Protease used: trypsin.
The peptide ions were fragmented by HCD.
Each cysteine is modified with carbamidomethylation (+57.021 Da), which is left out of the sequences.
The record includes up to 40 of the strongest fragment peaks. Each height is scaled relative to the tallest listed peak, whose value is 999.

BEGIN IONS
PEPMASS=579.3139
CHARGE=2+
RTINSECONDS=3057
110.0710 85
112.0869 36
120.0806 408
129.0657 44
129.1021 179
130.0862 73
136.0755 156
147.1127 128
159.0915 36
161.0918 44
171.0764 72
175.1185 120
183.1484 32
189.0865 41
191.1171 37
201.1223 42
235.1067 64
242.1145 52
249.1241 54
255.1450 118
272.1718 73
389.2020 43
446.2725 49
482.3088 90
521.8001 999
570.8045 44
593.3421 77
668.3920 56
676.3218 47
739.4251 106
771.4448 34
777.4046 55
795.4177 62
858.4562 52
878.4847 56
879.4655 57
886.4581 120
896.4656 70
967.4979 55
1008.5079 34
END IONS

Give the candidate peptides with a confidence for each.
DFRAWPLPR (0.99)

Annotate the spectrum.
175.1185: y1; 272.1718: y2; 482.3088: y4; 668.3920: y5; 739.4251: y6; 521.8001: y8++; 676.3218: b5; 886.4581: b7; 255.1450: y2-NH3; 235.1067: a2; 570.8045: p-NH3++; 112.0869: Imm-R-NH3; 120.0806: Imm-F; 159.0915: Imm-W